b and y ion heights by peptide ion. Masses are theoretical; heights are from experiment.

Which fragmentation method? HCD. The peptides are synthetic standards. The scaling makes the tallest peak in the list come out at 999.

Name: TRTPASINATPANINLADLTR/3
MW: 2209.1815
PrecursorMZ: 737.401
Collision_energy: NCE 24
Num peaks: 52
175.119 21 y1
258.156 17 b2
276.167 32 y2
307.666 6 b6^2
344.703 2 y6^2
359.204 23 b3
364.208 26 b7^2
389.251 59 y3
401.725 4 y7^2
421.230 229 b8^2
456.749 506 b9^2
458.267 9 y8^2
504.278 76 y4
507.272 370 b10^2
515.288 8 y9^2
527.294 44 b5
550.807 3 y10^2
555.799 20 b11^2
575.315 175 y5
591.317 75 b12^2
599.333 999 y11^2
614.326 86 b6
648.339 52 b13^2
649.857 128 y12^2
685.375 6 y13^2
688.399 80 y6
704.881 123 b14^2
727.410 161 b7
742.397 5 y14^2
761.902 22 b15^2
802.442 317 y7
818.444 44 b16^2
841.453 113 b8
842.455 43 y16^2
853.963 7 b17^2
911.476 4 b18^2
912.490 170 b9
915.526 79 y8
926.500 7 y18^2
968.018 2 b19^2
977.024 2 y19^2
1013.537 471 b10
1018.542 4 b20^2
1029.569 123 y9
1100.606 57 y10
1181.627 52 b12
1197.659 745 y11
1295.670 19 b13
1298.706 46 y12
1369.743 11 y13
1408.754 6 b14
1483.786 4 y14

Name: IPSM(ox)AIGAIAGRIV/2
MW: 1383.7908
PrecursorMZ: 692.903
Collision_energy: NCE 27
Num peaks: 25
118.086 6 y1
211.144 77 b2
231.170 32 y2
298.176 34 b3
387.271 14 y3
444.293 94 y4
445.212 55 b4
515.330 158 y5
516.249 185 b5
544.318 13 y11^2
577.821 152 b12^2
587.834 27 y12^2
628.414 117 y6
629.333 129 b6
634.363 165 b13^2
636.361 999 y13^2
686.354 27 b7
699.451 87 y7
756.473 478 y8
757.391 14 b8
869.557 148 y9
940.594 110 y10
1087.629 31 y11
1174.661 124 y12
1271.714 23 y13

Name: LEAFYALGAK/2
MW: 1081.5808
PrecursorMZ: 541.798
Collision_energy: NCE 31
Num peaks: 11
147.113 160 y1
243.134 506 b2
275.171 120 y3
314.171 138 b3
385.216 19 y7^2
388.255 120 y4
459.293 126 y5
622.356 287 y6
769.424 275 y7
840.461 999 y8
969.504 272 y9

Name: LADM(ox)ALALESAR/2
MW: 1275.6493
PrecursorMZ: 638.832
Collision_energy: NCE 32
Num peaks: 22
175.119 65 y1
185.128 147 b2
246.156 30 y2
300.155 220 b3
333.188 173 y3
447.191 128 b4
462.231 226 y4
489.258 19 y9^2
518.228 151 b5
546.771 8 y10^2
575.315 397 y5
582.290 4 y11^2
631.312 39 b6
646.352 999 y6
702.349 22 b7
759.436 635 y7
815.433 4 b8
830.473 539 y8
944.476 3 b9
977.508 68 y9
1092.535 109 y10
1163.573 49 y11

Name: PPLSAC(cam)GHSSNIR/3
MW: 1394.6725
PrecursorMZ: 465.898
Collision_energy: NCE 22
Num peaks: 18
175.119 13 y1
195.113 17 b2
357.188 49 y6^2
385.699 13 y7^2
410.692 206 b8^2
454.208 67 b9^2
489.278 65 y4
501.233 15 y9^2
544.749 183 y10^2
554.746 12 b11^2
576.310 223 y5
601.291 235 y11^2
611.288 33 b12^2
626.297 17 b6
649.817 999 y12^2
683.318 21 b7
713.369 15 y6
770.390 14 y7